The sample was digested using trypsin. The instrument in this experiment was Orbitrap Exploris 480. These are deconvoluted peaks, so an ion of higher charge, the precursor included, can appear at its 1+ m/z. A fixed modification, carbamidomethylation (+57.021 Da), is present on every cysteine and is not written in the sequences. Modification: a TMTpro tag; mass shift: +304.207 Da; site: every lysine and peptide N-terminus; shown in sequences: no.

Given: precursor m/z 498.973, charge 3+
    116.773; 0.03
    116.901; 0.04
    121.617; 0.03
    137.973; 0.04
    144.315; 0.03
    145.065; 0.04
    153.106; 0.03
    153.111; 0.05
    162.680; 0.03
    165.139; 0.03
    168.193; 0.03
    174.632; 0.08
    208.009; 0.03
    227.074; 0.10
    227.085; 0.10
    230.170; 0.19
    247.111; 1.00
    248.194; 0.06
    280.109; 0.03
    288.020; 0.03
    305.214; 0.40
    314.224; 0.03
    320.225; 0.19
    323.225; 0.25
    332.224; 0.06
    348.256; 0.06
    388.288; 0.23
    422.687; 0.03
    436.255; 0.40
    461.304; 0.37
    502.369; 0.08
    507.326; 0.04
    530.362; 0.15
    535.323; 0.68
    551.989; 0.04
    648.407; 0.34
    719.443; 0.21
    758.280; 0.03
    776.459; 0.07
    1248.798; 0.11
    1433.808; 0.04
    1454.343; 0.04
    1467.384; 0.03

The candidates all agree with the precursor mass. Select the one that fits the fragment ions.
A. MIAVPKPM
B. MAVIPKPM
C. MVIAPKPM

MVIAPKPM, candidate C. b and y ions matched in the spectrum: 5 for A, 5 for B and 7 for C.

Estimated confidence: fairly confident
Peaks accounted for:
| m/z | ion |
|---|---|
| 247.11 | y2 |
| 305.21 | tag ion |
| 436.26 | b1 |
| 502.37 | internal-PK-CO |
| 507.33 | a2 |
| 530.36 | internal-PK |
| 535.32 | b2 |
| 648.41 | b3 |
| 719.44 | b4 |
| 776.46 | y4 |
| 1248.80 | b6 |